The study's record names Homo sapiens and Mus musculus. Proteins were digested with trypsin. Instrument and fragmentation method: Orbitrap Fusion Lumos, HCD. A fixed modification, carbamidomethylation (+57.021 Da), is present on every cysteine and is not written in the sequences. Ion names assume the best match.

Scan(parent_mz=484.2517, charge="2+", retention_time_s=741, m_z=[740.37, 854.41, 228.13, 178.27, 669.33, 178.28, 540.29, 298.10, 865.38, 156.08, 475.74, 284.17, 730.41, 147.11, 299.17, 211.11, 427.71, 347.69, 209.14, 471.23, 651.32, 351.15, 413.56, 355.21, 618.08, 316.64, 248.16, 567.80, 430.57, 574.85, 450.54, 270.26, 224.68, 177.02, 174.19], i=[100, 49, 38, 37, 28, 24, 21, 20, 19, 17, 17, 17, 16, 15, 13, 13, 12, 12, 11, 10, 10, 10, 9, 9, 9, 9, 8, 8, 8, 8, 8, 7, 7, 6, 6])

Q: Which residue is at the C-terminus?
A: Lysine, K.

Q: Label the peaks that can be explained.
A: 147.11 is y1 | 211.11 is b2-NH3 | 228.13 is b2 | 284.17 is y2 | 299.17 is b3 | 355.21 is y3 | 427.71 is y8^2 | 475.74 is precursor-NH3^2 | 540.29 is y5 | 651.32 is y6-H2O | 669.33 is y6 | 740.37 is y7 | 854.41 is y8

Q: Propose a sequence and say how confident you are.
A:
#1 INAENAAHK	near certain

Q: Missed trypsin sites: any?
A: Zero missed sites.

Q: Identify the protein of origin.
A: Signal-induced proliferation-associated 1-like protein 1 (SIPA1L1, O43166, Homo sapiens), residues 789 to 797 (shared; other genes: 5).